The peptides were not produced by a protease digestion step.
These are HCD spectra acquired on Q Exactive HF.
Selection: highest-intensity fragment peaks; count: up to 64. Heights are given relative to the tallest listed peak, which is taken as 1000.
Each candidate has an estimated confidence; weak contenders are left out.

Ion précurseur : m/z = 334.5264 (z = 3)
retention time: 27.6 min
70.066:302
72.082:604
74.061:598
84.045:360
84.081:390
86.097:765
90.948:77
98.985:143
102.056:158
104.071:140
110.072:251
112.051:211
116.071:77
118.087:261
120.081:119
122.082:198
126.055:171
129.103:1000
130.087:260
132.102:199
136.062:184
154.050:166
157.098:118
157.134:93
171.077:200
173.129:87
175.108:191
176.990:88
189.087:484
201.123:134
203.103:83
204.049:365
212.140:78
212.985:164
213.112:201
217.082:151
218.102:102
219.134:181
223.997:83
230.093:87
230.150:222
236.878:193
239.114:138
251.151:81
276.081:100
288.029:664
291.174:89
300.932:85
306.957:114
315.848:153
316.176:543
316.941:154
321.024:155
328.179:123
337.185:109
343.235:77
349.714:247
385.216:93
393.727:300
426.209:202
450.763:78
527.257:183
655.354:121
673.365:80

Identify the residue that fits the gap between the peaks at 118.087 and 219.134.
The gap is 101.047, which matches threonine (T), residue mass 101.048.

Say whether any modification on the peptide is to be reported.
No, none.

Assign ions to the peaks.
[(72.082, "V immonium"), (74.061, "a1"), (84.081, "K-NH3 immonium"), (86.097, "L/I immonium"), (110.072, "H immonium"), (118.087, "y1"), (175.108, "a2"), (201.123, "y2-H2O"), (203.103, "b2"), (219.134, "y2"), (328.179, "b6^2"), (343.235, "int. ITK"), (349.714, "y6^2"), (450.763, "y8^2")]

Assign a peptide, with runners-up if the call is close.
TTTHITKTV, 0.99

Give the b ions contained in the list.
b2 and b6.

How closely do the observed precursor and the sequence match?
Taking 334.5257 as the calculated m/z, the error equals +2.1 ppm.